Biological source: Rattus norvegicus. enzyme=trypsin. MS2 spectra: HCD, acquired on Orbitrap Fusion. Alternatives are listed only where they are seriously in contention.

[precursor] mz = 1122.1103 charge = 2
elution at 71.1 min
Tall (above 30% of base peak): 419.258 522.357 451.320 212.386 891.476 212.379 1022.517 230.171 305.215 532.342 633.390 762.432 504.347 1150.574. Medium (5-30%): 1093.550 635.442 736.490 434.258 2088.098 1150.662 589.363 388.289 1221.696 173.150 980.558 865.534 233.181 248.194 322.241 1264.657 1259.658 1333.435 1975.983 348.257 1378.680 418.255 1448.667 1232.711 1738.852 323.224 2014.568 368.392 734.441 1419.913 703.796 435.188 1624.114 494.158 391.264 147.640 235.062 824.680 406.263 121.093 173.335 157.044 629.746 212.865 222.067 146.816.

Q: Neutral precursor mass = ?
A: 2242.206 Da. Working: subtract the proton mass 1.00728 from the m/z, then multiply by 2.

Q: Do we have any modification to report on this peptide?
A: Yes, this peptide carries a TMTpro tag on the N-terminus and a TMTpro tag on K15.

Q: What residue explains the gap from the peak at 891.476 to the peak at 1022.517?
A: Taking the difference yields 131.041, in agreement with methionine (M), residue mass 131.040.

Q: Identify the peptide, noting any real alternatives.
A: {"(tmtpro)-NLTEEMAGLDETIAK(tmtpro)": 0.99}

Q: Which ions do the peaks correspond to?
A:
cleaved tag: 305.215
a1: 391.264
b1: 419.258
y1: 451.320
a2: 504.347
y2: 522.357
b2: 532.342
b3: 633.390
y3: 635.442
a4: 734.441
y4: 736.490
b4: 762.432
y5: 865.534
b5: 891.476
y6: 980.558
b6: 1022.517
b7: 1093.550
b8: 1150.574
y8: 1150.662
y9: 1221.696
b10: 1378.680

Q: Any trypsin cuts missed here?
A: No site was missed.

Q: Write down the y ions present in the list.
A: y1, y2, y3, y4, y5, y6, y8 and y9.

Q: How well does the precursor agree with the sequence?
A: The theoretical m/z is 1122.1079, which gives an error of +2.2 ppm.

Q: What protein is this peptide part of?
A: Uncharacterized protein (Myh1, F1LRV9), residues 985 to 999 (other genes whose proteins hold it: 2).